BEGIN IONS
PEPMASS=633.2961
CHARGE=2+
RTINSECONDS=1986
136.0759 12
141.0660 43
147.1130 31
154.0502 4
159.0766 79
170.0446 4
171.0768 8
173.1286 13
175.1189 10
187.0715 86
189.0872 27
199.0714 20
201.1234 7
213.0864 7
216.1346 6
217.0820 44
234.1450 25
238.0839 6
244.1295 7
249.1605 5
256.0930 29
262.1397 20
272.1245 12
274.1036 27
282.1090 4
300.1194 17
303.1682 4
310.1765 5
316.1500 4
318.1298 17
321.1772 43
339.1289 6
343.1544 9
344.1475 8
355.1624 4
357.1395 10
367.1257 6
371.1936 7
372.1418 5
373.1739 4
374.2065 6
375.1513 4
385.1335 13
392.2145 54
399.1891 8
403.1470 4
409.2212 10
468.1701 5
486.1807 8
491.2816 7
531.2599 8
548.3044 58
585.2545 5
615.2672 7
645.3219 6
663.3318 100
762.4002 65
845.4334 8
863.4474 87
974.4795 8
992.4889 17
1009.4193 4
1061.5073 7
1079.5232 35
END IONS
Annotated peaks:
  663.3318 y(7)+
  863.4474 y(9)+
  187.0715 b(2)+
  159.0766 a(2)+
  762.4002 y(8)+
  548.3044 y(6)+
  392.2145 y(4)+
  217.0820 int(ES)
  321.1772 y(3)+
  1079.5232 y(11)+
  147.1130 y(1)+
  256.0930 b(3)-H2O+
  274.1036 b(3)+
  189.0872 int(ES-CO)
  234.1450 y(2)+
  199.0714 int(ES-H2O)
  318.1298 int(SET)
  992.4889 y(10)+
  300.1194 int(SET-H2O)
  385.1335 b(4)-H2O+
  173.1286 int(TV-CO)
  272.1245 int(VDG)
  531.2599 y(11)-H2O++
  486.1807 b(5)-H2O+
  845.4334 y(9)-H2O+
  974.4795 y(10)-H2O+
  1061.5073 y(11)-H2O+
  201.1234 int(TV)
  491.2816 y(5)+
  371.1936 int(VDGV)
  374.2065 y(4)-H2O+
  645.3219 y(7)-H2O+
  216.1346 y(2)-H2O+
  585.2545 b(6)-H2O+
  373.1739 int(TVDG)
  316.1500 int(TVD)
  303.1682 y(3)-H2O+
  403.1470 b(4)+
  375.1513 a(4)+
Best candidate: GESETVDGVASSK
Est. probability: 99%
Close rivals: none
Modified residues: none
Elemental formula: C50H84N14O24
Calculated mass: 1264.5783 Da
Precursor error: -0.5 ppm
Bonds covered: 11 of 12
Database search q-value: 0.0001
Protein match: Enolase-phosphatase E1 (A0A8R2R8M9)
Protein positions: 1946-1958
Organism: Bombyx mori
Residues whose order the peaks leave open: G1-E2

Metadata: Sample organism: Bombyx mori. Sample details: material: whole animal; time: egg, freshly laid (white); stage: egg. Protein digestion was performed with trypsin. MS instrument: Orbitrap Exploris 480 | fragmentation: HCD.